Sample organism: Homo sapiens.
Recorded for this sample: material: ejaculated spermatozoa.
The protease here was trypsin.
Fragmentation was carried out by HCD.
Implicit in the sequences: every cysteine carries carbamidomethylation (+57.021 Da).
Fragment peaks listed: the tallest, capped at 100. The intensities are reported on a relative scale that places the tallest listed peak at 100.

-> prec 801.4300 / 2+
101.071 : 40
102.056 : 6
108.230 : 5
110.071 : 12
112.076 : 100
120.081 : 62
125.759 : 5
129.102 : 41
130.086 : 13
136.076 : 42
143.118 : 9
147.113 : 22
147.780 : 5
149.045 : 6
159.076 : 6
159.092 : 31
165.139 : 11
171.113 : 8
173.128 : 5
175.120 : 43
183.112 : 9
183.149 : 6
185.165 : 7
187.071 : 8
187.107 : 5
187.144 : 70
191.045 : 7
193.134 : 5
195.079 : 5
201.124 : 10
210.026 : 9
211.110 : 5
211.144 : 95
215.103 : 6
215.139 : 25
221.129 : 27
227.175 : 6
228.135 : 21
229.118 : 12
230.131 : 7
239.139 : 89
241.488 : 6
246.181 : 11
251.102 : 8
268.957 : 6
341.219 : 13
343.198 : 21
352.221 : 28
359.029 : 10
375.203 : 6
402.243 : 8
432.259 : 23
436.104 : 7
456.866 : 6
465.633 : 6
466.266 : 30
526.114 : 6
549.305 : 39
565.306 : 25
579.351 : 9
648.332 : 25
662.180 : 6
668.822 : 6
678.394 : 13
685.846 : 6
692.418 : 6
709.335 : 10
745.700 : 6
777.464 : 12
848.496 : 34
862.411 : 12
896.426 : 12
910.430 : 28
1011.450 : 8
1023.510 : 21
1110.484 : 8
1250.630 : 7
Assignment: [Acetyl]-PVLNLIFDSEWVK 99%
Elemental formula: C77H116N16O21 | Precursor error: -2.9 ppm | Matched intensity: 51% | Bonds covered: 9 of 12 | Precursor neutral mass: 1600.845 Da
Labelled peaks: 112.08 [a1], 211.14 [a2], 239.14 [b2], 120.08 [Imm-F], 129.10 [y1-H2O], 159.09 [Imm-W], 466.27 [b4], 352.22 [b3], 910.43 [y7], 221.13 [b2-H2O], 648.33 [y5], 432.26 [y3], 147.11 [y1], 1023.51 [y8], 228.14 [int(LN)], 130.09 [y1-NH3], 341.22 [int(LNL)], 246.18 [y2], 579.35 [b5], 1250.63 [y10], 102.06 [Imm-E], 227.18 [int(LI)]